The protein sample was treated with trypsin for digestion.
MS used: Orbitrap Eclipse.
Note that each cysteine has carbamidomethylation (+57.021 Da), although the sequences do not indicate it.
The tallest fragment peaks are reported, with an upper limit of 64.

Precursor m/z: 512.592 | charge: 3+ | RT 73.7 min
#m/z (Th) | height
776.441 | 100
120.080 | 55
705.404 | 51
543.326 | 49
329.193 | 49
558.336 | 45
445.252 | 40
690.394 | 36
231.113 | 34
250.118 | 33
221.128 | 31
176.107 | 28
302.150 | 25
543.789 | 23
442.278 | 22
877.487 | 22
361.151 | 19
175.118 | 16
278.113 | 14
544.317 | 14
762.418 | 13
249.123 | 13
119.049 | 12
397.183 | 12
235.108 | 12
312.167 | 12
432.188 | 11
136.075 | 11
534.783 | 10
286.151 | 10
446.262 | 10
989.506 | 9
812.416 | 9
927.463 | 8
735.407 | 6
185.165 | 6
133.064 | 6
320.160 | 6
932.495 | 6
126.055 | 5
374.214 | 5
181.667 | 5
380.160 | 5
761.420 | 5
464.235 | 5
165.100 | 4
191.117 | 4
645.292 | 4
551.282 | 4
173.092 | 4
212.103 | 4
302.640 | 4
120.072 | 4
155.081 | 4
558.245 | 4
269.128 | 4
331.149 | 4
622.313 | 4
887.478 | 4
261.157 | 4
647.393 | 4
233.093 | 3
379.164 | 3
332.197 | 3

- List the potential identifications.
  #1 NYTAPGGGQFTLPGR (very high)

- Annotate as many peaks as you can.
  120.080 Imm-F; 136.075 Imm-Y; 165.100 y3^2; 175.118 y1; 212.103 internal PGG; 250.118 a2; 278.113 b2; 312.167 y3-NH3; 329.193 y3; 361.151 b3-H2O; 379.164 b3; 397.183 internal PGGGQ; 432.188 b4-H2O; 442.278 y4; 534.783 y11-H2O^2; 543.326 y5; 543.789 y11^2; 690.394 y6; 932.495 y9
Probably mixed in: FTAFLAQAR, charge 2, m/z 512.78; its peaks: 249.123 b2; 320.160 b3; 374.214 y3; 445.252 y4; 558.336 y5; 705.404 y6; 776.441 y7; 877.487 y8